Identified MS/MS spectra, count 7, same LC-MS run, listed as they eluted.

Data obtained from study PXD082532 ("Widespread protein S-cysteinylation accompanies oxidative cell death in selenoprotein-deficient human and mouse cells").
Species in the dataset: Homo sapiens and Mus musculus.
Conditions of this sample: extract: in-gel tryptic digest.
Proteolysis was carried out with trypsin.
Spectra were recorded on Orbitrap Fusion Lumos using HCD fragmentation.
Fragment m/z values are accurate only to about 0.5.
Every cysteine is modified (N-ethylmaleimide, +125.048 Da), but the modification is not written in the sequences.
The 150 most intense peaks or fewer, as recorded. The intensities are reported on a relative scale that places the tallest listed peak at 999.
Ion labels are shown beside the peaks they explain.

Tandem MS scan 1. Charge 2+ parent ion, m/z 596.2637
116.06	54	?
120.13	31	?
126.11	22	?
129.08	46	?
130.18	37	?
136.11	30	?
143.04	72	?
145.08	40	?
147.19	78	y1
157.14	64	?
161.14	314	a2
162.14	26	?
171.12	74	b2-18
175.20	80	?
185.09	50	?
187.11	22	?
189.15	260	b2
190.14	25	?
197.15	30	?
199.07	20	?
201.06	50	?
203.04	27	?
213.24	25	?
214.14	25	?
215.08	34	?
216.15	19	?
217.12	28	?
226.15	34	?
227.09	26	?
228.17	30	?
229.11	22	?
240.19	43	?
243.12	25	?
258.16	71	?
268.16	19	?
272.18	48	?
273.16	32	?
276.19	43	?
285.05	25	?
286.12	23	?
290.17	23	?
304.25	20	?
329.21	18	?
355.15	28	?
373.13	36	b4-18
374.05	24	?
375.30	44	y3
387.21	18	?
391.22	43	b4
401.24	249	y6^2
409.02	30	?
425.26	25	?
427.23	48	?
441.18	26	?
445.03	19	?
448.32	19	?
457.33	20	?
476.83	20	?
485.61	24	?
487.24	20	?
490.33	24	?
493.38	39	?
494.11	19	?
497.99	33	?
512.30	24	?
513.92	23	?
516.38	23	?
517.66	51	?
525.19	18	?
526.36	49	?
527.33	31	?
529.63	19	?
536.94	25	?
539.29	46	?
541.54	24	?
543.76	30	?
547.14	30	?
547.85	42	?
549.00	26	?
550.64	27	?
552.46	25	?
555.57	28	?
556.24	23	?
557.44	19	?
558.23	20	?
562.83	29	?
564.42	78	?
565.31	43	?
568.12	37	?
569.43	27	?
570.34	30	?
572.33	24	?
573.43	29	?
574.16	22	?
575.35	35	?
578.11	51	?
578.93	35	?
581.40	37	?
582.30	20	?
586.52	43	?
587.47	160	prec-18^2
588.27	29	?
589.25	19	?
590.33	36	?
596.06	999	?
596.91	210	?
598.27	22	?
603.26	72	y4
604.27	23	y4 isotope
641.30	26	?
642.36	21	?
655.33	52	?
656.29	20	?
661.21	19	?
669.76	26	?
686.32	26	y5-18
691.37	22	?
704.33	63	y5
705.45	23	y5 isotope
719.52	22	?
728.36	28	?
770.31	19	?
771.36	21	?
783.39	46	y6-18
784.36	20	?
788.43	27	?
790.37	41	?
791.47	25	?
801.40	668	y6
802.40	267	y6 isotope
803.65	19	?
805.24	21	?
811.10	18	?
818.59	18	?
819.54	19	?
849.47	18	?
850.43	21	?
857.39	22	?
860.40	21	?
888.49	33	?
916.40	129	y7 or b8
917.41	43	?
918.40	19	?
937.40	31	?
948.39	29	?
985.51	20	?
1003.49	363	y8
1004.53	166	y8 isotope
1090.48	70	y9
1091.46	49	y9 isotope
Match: TSSDPTCVEK (confident)
Formula: C48H78N12O21S
Theoretical neutral mass: 1190.5125 Da

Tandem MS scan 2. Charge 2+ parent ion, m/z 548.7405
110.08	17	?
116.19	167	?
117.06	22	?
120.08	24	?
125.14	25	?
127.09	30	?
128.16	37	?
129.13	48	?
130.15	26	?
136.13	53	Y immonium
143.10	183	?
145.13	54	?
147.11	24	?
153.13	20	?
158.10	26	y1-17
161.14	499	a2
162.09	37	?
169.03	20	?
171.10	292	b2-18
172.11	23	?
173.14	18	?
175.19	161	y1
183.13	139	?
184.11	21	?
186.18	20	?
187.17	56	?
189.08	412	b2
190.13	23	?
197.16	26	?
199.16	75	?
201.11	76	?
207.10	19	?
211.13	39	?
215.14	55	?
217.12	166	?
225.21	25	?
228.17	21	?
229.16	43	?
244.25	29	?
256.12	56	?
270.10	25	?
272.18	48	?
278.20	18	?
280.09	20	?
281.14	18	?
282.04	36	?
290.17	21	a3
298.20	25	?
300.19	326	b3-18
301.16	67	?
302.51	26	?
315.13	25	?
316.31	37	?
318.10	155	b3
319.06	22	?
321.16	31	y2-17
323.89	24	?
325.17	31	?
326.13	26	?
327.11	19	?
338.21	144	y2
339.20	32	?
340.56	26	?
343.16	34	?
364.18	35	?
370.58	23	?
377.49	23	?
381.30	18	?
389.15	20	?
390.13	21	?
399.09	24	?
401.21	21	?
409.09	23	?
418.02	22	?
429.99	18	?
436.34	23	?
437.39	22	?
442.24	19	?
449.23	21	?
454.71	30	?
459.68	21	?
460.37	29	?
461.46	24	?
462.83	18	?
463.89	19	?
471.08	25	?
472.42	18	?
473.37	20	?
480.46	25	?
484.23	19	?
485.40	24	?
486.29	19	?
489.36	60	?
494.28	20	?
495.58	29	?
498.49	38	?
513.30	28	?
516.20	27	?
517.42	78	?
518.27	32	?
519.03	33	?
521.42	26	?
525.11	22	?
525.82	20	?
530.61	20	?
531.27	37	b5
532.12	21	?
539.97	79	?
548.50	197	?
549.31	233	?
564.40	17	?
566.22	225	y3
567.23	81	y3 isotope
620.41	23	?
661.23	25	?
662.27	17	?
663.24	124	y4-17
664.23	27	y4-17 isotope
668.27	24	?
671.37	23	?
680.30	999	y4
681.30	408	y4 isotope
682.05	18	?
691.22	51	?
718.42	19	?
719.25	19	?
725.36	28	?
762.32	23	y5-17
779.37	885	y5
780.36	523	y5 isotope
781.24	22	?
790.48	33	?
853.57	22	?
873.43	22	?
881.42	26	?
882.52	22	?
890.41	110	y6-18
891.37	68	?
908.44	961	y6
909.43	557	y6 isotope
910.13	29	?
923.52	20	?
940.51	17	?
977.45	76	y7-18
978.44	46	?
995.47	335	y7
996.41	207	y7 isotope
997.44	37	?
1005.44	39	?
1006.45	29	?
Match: TSEVNCYR (confident)
Formula: C45H69N13O17S
Theoretical neutral mass: 1095.4655 Da

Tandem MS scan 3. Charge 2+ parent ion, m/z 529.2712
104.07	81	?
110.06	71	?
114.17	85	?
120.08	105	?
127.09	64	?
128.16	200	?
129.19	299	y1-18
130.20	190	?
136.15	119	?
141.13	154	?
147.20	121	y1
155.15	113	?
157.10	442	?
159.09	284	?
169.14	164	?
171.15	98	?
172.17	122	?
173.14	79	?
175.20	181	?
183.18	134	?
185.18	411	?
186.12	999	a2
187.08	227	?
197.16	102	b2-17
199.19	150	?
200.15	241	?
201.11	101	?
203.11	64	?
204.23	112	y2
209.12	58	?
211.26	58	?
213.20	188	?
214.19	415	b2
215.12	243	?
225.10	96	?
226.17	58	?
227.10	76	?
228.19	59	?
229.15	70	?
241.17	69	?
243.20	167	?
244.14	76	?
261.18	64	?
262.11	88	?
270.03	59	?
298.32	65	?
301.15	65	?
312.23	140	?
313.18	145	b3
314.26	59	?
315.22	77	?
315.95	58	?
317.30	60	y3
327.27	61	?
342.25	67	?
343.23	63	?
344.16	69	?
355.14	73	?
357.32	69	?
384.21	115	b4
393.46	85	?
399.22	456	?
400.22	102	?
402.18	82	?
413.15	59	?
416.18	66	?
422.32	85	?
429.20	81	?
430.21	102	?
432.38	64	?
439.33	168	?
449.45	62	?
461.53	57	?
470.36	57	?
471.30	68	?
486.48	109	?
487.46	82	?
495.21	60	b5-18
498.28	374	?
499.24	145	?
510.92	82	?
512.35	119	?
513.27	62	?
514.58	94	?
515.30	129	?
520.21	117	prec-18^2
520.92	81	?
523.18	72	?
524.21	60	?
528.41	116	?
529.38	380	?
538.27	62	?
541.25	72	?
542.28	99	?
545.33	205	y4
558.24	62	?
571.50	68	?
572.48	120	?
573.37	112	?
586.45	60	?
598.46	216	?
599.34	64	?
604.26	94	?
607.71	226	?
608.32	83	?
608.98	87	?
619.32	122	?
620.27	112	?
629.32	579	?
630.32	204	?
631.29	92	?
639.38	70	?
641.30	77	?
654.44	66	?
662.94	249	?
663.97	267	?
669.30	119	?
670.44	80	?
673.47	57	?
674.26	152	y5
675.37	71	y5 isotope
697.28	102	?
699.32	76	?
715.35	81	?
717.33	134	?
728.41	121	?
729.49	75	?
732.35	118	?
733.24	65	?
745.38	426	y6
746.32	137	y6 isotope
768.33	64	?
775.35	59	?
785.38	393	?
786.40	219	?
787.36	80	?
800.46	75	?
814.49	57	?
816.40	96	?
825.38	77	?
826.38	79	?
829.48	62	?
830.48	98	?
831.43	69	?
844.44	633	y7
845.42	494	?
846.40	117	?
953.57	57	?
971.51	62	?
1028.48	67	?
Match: NVVAECLGK (confident)
Formula: C45H76N12O15S
Theoretical neutral mass: 1056.5274 Da

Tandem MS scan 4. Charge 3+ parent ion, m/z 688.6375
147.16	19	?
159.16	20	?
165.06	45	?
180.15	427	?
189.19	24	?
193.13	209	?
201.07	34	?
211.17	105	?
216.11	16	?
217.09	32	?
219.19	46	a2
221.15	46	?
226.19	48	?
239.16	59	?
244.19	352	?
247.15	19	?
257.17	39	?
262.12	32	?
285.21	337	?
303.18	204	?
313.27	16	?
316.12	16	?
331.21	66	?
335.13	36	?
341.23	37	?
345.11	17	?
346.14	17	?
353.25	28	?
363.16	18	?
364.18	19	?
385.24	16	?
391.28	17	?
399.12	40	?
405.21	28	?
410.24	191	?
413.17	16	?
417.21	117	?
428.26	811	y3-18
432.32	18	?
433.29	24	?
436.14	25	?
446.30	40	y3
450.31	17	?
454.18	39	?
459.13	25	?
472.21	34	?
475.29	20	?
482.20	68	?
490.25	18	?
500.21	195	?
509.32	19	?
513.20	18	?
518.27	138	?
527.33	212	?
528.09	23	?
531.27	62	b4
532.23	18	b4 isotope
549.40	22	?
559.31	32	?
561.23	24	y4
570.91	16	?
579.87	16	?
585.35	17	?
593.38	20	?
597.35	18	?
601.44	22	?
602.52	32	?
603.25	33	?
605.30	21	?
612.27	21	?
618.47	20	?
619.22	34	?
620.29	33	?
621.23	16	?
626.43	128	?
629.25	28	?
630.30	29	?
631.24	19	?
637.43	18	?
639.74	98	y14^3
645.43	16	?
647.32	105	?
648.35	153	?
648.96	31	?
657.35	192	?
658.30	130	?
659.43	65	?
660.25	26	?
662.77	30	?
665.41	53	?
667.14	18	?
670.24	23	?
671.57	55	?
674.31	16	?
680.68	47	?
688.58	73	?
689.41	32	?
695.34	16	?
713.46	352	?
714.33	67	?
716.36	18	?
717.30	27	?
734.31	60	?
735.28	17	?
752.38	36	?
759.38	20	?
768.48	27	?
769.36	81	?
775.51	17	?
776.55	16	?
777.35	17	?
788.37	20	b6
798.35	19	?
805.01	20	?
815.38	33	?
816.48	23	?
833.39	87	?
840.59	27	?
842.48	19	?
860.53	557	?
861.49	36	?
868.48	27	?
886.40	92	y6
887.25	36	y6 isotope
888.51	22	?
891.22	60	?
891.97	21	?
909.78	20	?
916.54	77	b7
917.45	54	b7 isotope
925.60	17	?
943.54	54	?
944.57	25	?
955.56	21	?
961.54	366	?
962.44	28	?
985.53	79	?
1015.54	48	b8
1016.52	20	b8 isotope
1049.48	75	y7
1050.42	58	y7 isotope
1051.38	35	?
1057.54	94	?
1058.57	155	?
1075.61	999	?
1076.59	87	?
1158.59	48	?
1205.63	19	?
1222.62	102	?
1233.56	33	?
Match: FVFHQEQVYCPDCAK (probable)
Formula: C94H130N22O27S2
Theoretical neutral mass: 2062.8917 Da

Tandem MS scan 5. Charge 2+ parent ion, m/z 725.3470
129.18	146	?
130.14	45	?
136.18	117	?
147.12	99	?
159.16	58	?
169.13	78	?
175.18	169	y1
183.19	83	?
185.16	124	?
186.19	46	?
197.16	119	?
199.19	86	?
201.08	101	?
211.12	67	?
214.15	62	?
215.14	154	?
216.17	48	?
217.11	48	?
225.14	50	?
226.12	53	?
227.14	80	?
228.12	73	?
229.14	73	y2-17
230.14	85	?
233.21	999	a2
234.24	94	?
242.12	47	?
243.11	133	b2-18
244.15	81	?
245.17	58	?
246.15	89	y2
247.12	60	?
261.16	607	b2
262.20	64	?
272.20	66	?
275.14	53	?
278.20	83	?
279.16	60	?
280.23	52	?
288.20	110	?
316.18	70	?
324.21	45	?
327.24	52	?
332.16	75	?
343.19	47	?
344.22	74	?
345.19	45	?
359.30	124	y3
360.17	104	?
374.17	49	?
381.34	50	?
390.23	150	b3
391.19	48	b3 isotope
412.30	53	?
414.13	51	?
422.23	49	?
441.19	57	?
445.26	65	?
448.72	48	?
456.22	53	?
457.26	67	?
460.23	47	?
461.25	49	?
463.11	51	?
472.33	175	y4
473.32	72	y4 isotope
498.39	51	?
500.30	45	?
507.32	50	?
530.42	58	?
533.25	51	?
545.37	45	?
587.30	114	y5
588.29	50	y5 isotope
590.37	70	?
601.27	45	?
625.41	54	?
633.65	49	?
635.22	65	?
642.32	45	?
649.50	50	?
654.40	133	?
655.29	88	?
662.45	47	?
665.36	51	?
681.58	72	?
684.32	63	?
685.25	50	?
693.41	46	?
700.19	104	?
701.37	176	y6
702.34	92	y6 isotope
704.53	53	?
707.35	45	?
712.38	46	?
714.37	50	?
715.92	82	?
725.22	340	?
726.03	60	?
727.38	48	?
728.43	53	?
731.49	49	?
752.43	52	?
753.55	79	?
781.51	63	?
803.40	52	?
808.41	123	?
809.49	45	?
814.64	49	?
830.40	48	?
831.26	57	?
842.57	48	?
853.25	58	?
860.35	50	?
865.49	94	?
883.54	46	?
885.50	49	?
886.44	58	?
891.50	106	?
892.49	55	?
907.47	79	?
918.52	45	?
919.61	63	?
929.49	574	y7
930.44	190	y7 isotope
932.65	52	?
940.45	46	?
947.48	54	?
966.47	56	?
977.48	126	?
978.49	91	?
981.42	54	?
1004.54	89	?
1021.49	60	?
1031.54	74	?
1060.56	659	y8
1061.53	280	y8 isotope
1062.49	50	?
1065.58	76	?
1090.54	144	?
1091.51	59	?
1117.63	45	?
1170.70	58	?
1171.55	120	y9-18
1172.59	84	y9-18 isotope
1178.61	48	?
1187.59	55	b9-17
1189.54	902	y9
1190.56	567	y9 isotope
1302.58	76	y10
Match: FLEMCNDLLAR (confident)
Formula: C63H100N16O19S2
Theoretical neutral mass: 1448.6792 Da
Source protein: Heat shock 70 kDa protein 4 (HSPA4, P34932)

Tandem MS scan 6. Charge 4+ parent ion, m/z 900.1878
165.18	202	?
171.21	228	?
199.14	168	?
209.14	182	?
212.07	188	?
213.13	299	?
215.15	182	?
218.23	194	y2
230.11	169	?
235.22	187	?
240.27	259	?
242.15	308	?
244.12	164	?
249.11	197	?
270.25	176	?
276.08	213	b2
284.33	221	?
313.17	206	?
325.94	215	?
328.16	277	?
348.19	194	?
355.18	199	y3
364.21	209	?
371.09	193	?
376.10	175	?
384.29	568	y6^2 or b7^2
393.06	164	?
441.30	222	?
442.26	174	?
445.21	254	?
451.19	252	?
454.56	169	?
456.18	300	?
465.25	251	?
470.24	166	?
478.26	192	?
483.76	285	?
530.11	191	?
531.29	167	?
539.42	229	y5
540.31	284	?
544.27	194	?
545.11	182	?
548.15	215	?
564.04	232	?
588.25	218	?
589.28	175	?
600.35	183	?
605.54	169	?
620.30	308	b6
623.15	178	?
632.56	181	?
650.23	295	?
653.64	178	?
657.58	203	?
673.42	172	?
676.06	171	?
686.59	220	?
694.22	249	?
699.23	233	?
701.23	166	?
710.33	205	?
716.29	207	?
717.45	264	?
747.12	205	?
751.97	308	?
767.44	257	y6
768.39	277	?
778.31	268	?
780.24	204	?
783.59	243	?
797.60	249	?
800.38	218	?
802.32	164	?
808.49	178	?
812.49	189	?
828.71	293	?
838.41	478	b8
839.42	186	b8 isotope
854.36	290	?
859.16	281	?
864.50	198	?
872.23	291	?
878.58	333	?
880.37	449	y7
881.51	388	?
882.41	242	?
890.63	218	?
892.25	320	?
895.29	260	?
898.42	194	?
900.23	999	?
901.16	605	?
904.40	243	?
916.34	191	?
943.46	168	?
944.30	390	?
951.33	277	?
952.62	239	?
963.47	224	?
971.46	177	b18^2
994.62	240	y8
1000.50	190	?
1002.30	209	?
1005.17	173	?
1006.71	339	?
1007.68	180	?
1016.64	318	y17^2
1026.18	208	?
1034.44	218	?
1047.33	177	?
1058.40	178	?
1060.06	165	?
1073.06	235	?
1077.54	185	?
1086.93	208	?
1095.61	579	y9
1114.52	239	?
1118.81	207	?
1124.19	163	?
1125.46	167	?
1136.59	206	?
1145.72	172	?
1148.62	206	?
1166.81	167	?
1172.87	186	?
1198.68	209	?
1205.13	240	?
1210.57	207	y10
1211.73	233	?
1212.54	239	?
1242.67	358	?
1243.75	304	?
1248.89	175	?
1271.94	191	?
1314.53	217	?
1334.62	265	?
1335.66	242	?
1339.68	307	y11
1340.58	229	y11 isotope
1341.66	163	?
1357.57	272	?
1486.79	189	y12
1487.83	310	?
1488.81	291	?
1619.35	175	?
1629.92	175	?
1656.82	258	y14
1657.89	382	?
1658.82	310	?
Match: FQSSAVM[Oxidation]ALQEASEAYLVGLFEDTNLCAIHAK (confident)
Formula: C159H245N39O52S2
Theoretical neutral mass: 3596.7167 Da

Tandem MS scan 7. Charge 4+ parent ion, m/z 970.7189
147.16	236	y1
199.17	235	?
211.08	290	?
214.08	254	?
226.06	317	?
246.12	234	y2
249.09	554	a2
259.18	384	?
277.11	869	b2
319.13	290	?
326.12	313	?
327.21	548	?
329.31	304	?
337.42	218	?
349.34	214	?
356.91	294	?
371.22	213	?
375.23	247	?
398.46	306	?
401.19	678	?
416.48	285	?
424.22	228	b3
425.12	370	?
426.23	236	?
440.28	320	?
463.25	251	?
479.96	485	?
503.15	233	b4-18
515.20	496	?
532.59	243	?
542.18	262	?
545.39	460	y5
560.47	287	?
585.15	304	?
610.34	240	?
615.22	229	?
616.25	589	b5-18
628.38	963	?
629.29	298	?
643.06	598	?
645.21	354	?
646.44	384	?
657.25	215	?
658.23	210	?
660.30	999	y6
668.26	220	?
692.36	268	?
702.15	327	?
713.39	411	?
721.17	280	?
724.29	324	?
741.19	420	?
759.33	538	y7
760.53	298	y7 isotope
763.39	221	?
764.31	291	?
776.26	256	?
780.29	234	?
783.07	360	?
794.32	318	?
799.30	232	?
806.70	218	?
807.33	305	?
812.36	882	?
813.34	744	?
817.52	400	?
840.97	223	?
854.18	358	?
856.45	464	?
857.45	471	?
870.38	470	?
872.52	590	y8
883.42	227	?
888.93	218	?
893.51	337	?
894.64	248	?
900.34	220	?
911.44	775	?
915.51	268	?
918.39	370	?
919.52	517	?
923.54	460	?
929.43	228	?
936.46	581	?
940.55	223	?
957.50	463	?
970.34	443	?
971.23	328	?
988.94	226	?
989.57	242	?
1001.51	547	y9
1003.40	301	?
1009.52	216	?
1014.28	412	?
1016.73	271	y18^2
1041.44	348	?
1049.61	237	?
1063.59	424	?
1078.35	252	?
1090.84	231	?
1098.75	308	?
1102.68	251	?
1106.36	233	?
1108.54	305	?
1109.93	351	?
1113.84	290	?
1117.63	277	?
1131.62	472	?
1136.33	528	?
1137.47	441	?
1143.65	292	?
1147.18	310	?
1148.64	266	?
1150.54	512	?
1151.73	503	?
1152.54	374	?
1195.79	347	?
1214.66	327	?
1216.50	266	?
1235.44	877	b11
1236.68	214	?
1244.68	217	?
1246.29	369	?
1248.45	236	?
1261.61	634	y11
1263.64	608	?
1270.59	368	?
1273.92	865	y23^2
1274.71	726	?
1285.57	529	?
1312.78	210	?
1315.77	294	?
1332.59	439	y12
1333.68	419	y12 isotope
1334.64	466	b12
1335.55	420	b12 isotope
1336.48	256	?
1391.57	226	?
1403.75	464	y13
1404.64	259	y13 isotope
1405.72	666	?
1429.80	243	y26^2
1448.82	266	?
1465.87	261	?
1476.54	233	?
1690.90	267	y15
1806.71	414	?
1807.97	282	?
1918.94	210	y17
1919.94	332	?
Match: EFFPLDESGNVVPSDTNILDTWAAMEELVDEGLVK (probable)
Formula: C173H263N39O60S
Theoretical neutral mass: 3878.8448 Da
Source protein: Aldo-keto reductase family 1 member B1 (AKR1B1, P15121)